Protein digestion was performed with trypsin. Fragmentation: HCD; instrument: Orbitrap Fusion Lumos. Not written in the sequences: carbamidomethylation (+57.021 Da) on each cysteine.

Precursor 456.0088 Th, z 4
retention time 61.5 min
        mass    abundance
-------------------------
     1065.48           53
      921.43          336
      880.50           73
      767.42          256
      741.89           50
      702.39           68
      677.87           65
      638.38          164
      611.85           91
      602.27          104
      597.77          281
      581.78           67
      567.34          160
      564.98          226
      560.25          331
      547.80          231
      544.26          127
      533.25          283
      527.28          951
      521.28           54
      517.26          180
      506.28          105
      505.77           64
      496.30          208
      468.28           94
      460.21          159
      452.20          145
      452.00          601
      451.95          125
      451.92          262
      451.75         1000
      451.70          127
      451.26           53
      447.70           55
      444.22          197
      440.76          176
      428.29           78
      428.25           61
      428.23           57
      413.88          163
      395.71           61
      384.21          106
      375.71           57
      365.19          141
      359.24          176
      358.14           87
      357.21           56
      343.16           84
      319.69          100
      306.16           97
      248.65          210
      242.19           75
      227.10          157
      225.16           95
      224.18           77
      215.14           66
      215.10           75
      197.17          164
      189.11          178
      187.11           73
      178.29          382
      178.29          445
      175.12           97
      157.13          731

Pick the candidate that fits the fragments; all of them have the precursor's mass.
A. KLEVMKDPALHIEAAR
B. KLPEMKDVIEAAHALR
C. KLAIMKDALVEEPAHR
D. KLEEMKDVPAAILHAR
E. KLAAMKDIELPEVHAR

KLPEMKDVIEAAHALR, candidate B. b and y ions that find a matching peak: 6 for A, 19 for B, 4 for C, 6 for D and 5 for E.

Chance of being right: 0.99
Fragment ions: 451.75 p-NH3++++, 527.28 y14+++, 452.00 p-NH3++++ iso1, 451.92 y12+++, 767.42 y7, 547.80 y10++, 564.98 y15+++, 248.65 y4++, 496.30 y4, 440.76 y8++, 359.24 y3, 638.38 y6, 567.34 y5, 227.10 internal-PE, 384.21 y7++, 319.69 y6++, 175.12 y1, 225.16 b2-NH3, 468.28 b4, 611.85 y11++, 358.14 internal-PEM, 224.18 b2-H2O, 242.19 b2, 215.10 internal-DV, 880.50 y8, 187.11 internal-DV-CO, 395.71 y14++++, 451.26 b4-NH3, 741.89 y13++